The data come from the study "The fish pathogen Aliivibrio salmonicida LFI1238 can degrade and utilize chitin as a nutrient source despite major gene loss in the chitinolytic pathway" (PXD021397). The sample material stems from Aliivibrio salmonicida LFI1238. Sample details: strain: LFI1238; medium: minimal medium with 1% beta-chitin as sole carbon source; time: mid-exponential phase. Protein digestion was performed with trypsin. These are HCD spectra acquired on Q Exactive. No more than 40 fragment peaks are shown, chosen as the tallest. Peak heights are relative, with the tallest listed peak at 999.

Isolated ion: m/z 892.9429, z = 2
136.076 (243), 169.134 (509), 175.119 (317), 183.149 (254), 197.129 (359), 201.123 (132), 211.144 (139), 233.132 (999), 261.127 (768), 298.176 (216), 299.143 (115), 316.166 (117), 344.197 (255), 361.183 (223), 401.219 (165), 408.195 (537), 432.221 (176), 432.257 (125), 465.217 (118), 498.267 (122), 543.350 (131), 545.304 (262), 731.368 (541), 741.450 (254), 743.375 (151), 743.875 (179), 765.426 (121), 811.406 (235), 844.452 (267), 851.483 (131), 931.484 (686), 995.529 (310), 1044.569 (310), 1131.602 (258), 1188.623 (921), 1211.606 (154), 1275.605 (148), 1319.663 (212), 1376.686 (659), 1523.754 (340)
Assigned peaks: 175.119: y1 | 361.183: y3 | 432.221: y4 | 545.304: y5 | 731.368: y7 | 844.452: y8 | 931.484: y9 | 1044.569: y10 | 1131.602: y11 | 1188.623: y12 | 1319.663: y13 | 1376.686: y14 | 1523.754: y15 | 261.127: b2 | 408.195: b3 | 465.217: b4 | 197.129: b2-CH4SO | 344.197: b3-CH4SO | 401.219: b4-CH4SO | 233.132: a2 | 201.123: SL internal
Interpretation: M[Oxidation]LFGMGSLSLGELAGER isolated at M+1
Conf.: good, 90%
Also possible: n/a
Intensity explained: 70%
Cleavages seen: 13 of 16
Measured neutral mass: 1783.871 Da (M+1 peak)
Order not fixed by the main ion series: M1-L2, G11-E12, G15-E16
Probable co-eluting peptide: NRLPAGSDLALYDIAPVTPGVAADLSHIPTPVSIK [z=4] - 543.350: y5 | 741.450: y7 | 811.406: b8 | 995.529: b10